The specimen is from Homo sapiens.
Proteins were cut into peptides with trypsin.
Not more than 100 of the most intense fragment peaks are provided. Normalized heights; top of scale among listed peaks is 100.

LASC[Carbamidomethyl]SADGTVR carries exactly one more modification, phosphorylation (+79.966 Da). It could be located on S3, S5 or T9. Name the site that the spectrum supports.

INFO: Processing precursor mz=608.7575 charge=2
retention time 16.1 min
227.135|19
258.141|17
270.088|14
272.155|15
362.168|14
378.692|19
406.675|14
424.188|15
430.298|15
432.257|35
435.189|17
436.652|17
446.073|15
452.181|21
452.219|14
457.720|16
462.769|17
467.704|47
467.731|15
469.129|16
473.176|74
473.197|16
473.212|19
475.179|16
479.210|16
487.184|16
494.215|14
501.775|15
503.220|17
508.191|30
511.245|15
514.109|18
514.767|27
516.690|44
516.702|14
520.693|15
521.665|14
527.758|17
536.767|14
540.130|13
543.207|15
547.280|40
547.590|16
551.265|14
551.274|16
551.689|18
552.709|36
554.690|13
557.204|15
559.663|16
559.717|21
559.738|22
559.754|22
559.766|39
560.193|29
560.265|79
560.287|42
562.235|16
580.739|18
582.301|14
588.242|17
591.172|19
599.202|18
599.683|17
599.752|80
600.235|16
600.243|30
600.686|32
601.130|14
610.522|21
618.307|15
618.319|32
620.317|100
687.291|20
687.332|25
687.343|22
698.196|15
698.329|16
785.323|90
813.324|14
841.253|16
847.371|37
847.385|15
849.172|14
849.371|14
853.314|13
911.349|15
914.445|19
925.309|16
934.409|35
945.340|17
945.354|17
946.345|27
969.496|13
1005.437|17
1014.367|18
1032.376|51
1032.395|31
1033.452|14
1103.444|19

Localization to S5 is in line with y8^2+ at 473.176, y7 at 785.323 and y8 at 945.354; localization to S3 is not. Checked against y4 at 432.257, y5 at 547.280 and y6 at 618.319: S5 fits, no fit for T9. LASC[Carbamidomethyl]S[Phospho]ADGTVR, modified at S5.

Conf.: 99%
Peak identities: internal GTV = 258.141; y8-H3PO4^2+ = 424.188; y4 = 432.257; y9-H3PO4^2+ = 467.704; y8^2+ = 473.176; y10-H3PO4^2+ = 503.220; y9^2+ = 516.690; y10-H2O^2+ = 543.207; y5 = 547.280; precursor-H3PO4^2+ = 559.766; precursor-H2O^2+ = 599.752; precursor-NH3^2+ = 600.243; y6 = 618.319; y7-H3PO4 = 687.343; y7 = 785.323; y8-H3PO4 = 847.371; b9-H2O = 925.309; y9-H3PO4 = 934.409; y8 = 945.354; y10-H3PO4 = 1005.437; y9-H2O = 1014.367; y9 = 1032.376